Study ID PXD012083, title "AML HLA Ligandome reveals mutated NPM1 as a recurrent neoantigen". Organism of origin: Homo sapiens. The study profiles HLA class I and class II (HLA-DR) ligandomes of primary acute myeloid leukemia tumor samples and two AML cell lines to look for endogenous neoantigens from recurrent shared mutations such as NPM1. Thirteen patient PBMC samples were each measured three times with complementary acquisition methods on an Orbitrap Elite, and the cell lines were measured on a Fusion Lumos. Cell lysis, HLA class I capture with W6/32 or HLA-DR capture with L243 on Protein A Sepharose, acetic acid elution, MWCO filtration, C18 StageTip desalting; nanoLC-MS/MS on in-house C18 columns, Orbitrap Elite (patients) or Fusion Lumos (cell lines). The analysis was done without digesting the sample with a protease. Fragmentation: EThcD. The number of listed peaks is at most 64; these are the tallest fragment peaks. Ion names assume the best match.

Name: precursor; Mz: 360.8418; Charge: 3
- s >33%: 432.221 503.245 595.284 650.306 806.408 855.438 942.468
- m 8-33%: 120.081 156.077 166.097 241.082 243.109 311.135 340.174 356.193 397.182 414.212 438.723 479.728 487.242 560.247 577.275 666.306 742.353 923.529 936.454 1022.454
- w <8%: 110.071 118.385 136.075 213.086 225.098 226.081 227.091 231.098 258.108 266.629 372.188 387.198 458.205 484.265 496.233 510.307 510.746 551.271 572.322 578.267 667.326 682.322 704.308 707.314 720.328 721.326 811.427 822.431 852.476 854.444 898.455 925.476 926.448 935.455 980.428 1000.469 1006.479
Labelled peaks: 110.07 is imm. H, 120.08 is imm. F, 136.08 is imm. Y, 156.08 is y(1), 225.10 is y(2)-H2O, 227.09 is z(2), 231.10 is a(2), 241.08 is b(2)-H2O, 243.11 is y(2), 340.17 is z(3), 356.19 is y(3), 387.20 is a(3), 397.18 is b(3)-H2O, 432.22 is c(3), 487.24 is z(4), 560.25 is b(4)-H2O, 595.28 is c(4), 650.31 is z(5), 707.31 is b(5)-H2O, 742.35 is c(5), 806.41 is z(6), 822.43 is y(6), 855.44 is c(6), 935.46 is z(7), 936.45 is z(7)+H, 942.47 is c(7)
Best match: EERYFISH (prob. 99%)
PTMs: none | Chemical formula: C49H69N13O15 | Mass error: -0.0 ppm | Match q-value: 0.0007 | Source protein: Ribonucleoside-diphosphate reductase subunit M2 (RRM2, P31350) | Residues: 122-129 | Species: Homo sapiens | Precursor neutral mass: 1079.504 Da | Stretches of unproven order: none